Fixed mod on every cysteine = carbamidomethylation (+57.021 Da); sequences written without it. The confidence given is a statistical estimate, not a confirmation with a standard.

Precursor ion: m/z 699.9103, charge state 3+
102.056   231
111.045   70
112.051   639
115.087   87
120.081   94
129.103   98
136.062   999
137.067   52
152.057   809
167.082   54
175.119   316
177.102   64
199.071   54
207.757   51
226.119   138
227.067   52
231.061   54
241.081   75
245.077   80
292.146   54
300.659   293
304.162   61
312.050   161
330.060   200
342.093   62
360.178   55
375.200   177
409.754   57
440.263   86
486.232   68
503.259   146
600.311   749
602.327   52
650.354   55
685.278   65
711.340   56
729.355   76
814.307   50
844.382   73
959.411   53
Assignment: GFS(+79.97)NS(+79.97)PMEEDDEPQAER
Probability: 0.99
Not ruled out: n/a
PTMs: phosphorylation on S3 and phosphorylation on S5
Precursor mass error: +0.9 ppm
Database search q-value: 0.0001
Source protein: DnaJ family protein (NCU07414, Q7S1F9)
Order not shown by the fragments: G1-E9
Labelled peaks: 102.056: immonium E | 120.081: immonium F | 175.119: y1 | 177.102: a2 | 292.146: y5-NH3 2+ | 300.659: y5 2+ | 304.162: y2 | 375.200: y3 | 486.232: y4-NH3 | 503.259: y4 | 600.311: y5 | 711.340: y6-H2O | 729.355: y6 | 844.382: y7 | 959.411: y8

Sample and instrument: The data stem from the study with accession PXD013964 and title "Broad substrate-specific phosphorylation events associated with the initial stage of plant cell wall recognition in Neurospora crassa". The analysed material came from Neurospora crassa. Recorded for this sample: strain: FGSC 2489; genotype: wild type; medium: Vogel's salts, pre-grown on 2% sucrose; treatment: cellobiose; dose: 0.5%; time: 2 minute; extract: IMAC phosphopeptide enrichment. Digestion was done with trypsin. The peptides were measured on Q Exactive.